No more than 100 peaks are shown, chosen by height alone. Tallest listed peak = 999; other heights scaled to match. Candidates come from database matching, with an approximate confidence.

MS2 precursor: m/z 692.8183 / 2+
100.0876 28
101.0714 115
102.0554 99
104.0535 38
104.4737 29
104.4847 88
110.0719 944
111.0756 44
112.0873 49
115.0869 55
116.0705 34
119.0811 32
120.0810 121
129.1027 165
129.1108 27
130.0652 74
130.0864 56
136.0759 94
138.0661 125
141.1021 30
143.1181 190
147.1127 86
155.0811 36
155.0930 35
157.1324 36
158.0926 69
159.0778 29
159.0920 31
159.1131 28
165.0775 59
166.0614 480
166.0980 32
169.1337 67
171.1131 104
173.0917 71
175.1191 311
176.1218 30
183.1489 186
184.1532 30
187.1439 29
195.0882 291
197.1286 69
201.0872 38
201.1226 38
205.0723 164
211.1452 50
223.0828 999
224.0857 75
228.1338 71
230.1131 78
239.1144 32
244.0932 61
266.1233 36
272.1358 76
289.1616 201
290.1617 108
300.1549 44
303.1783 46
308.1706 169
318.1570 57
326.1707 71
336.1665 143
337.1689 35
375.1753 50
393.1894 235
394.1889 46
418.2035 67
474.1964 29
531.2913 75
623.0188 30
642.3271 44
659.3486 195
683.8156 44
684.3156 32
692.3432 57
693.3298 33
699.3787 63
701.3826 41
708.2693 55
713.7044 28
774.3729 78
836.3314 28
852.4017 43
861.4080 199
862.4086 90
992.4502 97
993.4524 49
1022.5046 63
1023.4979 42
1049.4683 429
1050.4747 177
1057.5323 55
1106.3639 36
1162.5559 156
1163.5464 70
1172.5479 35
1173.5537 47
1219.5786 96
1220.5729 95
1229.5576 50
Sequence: (+27.99)-HGLGMSDQIENR (prob. 90%)
PTMs: formylation on the N-terminus
Chemical formula: C55H89N19O21S
Theoretical neutral mass: 1383.6201 Da
Protein match: Argininosuccinate synthase (argG, Q7WKW7)
Location: 271-282
Neutral mass: 1383.622 Da
Residues whose order the peaks leave open: none
Annotation:
223.0828 → b2
110.0719 → imm. H
166.0614 → b1
1049.4683 → y9
175.1191 → y1
195.0882 → a2
393.1894 → b4
289.1616 → y2
861.4080 → y7
659.3486 → y5
143.1181 → internal GL-CO
1050.4747 → y9 13C
308.1706 → a3
205.0723 → b2-H2O
1162.5559 → y10
336.1665 → b3
138.0661 → a1
101.0714 → imm. Q
171.1131 → internal GL
102.0554 → imm. E
992.4502 → y8
1219.5786 → y11
1220.5729 → y11 13C
862.4086 → y7 13C
774.3729 → y6
272.1358 → y2-NH3
531.2913 → y4
224.0857 → b2 13C
228.1338 → internal GLG
158.0926 → y1-NH3
418.2035 → y3
244.0932 → internal DQ
318.1570 → b3-H2O
375.1753 → b4-H2O
112.0873 → imm. R-NH3
993.4524 → y8 13C
394.1889 → b4 13C
683.8156 → parent-H2O^2
642.3271 → y5-NH3
111.0756 → imm. H 13C
104.0535 → imm. M
337.1689 → b3 13C
684.3156 → parent-H2O^2 13C
176.1218 → y1 13C
836.3314 → b8-H2O

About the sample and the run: This one is from Bordetella bronchiseptica. Conditions of this sample: material: cells; medium: Stainer-Scholte medium. Enzyme used for proteolysis: trypsin. Measured on Q Exactive.